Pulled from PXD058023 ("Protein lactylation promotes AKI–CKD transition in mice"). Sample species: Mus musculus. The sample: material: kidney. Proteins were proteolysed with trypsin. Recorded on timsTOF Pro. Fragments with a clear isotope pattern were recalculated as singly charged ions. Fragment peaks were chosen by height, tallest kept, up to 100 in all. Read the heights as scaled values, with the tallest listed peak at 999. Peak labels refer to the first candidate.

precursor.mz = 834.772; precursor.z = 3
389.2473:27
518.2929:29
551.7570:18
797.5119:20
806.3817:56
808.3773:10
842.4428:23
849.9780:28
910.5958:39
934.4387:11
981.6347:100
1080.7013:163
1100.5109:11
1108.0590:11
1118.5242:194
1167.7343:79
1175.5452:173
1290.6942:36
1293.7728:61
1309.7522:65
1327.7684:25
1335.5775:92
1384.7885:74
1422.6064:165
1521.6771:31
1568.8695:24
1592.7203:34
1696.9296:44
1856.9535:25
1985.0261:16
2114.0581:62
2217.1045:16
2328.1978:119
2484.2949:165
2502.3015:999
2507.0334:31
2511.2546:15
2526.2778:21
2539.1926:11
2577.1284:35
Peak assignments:
2502.3015 → precursor
1118.5242 → y9
1175.5452 → y10
1422.6064 → y12
1080.7013 → b9
2328.1978 → b20
981.6347 → b8
1335.5775 → y11
1167.7343 → b10
1384.7885 → b12
1309.7522 → b11-H2O
2114.0581 → b18
806.3817 → y6
1696.9296 → b15
910.5958 → b7
1592.7203 → y14
1521.6771 → y13
518.2929 → y4
389.2473 → y3
1327.7684 → b11
1856.9535 → b16
1568.8695 → b14
797.5119 → b6
1985.0261 → b17
934.4387 → y7
1100.5109 → y9-H2O
1108.0590 → b19^2
Peptide call: KLVK(+86.04)EIIAVSC(+57.02)GPSQC(+57.02)QETIR
Confidence: probable
Monoisotopic mass: 2501.2982 Da
Neutral mass: 2501.294 Da